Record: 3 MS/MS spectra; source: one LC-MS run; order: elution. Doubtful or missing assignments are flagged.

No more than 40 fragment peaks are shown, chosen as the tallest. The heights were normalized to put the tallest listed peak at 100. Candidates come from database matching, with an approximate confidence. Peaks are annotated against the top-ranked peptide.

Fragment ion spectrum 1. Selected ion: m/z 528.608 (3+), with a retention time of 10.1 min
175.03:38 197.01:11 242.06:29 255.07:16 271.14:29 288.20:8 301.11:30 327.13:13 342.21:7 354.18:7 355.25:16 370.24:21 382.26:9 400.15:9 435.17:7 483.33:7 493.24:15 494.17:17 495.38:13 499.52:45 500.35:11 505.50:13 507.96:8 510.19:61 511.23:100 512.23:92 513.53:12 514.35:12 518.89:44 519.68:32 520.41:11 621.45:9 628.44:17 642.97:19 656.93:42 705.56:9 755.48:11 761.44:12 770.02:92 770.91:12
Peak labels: -
Possible sequences: unassigned

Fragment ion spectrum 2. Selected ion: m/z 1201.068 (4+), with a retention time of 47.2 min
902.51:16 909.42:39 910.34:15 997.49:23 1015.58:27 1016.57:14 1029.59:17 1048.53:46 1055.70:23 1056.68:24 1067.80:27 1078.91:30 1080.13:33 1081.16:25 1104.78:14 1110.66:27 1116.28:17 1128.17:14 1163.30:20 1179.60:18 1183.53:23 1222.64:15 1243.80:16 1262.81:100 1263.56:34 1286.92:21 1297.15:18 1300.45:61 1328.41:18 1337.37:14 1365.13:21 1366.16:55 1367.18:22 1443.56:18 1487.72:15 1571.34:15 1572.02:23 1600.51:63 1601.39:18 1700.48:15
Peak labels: -
Possible sequences: none found

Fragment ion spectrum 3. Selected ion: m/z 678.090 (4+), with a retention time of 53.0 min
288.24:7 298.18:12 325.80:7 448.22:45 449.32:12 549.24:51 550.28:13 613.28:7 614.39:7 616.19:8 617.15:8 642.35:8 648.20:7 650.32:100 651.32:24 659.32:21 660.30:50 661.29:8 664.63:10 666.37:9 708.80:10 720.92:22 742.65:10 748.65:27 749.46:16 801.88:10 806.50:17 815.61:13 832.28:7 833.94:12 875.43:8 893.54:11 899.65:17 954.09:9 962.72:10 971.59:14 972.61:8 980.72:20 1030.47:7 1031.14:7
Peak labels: -
Possible sequences: unknown

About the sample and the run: Species of origin: Rattus norvegicus. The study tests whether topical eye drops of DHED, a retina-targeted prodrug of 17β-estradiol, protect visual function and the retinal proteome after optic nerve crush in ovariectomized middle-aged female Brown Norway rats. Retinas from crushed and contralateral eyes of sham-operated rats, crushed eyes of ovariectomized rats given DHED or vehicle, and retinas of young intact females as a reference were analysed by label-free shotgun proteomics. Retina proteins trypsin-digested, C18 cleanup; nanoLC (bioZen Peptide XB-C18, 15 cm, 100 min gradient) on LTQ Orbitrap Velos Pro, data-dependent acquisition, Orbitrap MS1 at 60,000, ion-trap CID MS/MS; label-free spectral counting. Peptides were produced with trypsin as the protease. The mass spectrometer was LTQ Orbitrap Velos. Fragment tolerance: 0.5 m/z.